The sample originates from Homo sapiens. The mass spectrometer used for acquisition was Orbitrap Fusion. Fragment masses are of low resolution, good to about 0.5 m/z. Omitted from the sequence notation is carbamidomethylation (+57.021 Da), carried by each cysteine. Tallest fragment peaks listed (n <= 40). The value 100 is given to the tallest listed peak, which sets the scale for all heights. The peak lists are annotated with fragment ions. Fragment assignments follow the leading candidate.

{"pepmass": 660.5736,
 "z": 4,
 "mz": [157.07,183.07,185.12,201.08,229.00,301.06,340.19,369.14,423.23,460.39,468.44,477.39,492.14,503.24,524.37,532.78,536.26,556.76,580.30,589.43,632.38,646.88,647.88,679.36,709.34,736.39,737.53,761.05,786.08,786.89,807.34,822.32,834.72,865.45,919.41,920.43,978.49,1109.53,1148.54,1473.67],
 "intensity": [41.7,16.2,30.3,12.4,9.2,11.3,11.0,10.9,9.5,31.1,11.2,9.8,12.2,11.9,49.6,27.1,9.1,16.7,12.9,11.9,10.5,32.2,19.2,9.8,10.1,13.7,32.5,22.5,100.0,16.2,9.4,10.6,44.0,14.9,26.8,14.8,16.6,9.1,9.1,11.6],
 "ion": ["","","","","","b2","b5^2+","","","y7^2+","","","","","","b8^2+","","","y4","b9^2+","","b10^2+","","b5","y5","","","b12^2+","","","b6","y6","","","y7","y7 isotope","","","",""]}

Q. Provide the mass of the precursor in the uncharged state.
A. (m/z − 1.00728) × 4 = 2638.265 Da.

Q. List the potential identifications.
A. YHQHLQEQLDLDLSPLEYMMK(+8)
Match confidence: very high, 99%
Next best: -

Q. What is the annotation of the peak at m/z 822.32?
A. Peak m/z 822.32 -> y6: the last 6 residues (LEYMMK), charge 1+.

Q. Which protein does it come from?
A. ATP-binding cassette sub-family F member 2 (ABCF2, Q9UG63), residues 465 to 485.

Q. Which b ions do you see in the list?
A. b2, b5, b6, b8, b9, b10 and b12.